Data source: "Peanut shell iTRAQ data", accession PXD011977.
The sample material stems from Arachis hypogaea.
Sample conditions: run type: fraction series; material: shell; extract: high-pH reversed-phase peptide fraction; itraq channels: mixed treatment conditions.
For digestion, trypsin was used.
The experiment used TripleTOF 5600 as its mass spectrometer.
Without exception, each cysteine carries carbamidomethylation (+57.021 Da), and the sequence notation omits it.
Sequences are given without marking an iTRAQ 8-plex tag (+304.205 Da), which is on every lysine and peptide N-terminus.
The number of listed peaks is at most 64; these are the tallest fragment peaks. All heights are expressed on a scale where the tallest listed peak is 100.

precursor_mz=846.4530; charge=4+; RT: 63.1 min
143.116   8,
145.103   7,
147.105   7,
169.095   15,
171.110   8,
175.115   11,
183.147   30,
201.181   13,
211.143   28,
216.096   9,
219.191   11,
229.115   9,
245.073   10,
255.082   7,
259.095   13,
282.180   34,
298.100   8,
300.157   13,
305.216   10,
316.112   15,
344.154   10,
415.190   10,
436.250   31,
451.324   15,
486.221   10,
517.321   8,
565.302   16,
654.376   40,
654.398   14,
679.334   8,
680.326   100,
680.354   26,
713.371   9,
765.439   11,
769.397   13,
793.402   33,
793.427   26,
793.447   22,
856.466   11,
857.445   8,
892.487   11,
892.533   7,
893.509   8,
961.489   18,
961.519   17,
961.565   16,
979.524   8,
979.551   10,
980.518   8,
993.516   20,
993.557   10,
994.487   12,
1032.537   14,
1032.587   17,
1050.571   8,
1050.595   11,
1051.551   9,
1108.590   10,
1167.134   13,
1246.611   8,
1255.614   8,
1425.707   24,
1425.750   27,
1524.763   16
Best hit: MEDLVSAPLAVEDALVGLFDHSDHTLQR
Match confidence: highly likely
Modified residues: only the fixed ones
Elemental formula: C141[13C]7H236N39[15N]O48S
Mass error: +19.1 ppm
Explained intensity: 37%
Backbone bonds with an ion: 13 of 27
Observed mass: 3381.783 Da
Stretches of unproven order: P8-L15, G17-L18, F19-S22, T25-R28
Assigned peaks:
* 300.16 = internal AVE
* 305.22 = whole tag
* 436.25 = b1
* 517.32 = y4
* 565.30 = b2
* 654.38 = y5
* 680.33 = b3
* 769.40 = y6
* 793.40 = b4
* 892.49 = b5
* 961.49 = b6-H2O
* 979.52 = b6
* 1032.54 = b7-H2O
* 1050.57 = b7
* 1255.61 = y10
* 1425.71 = y12
* 1524.76 = y13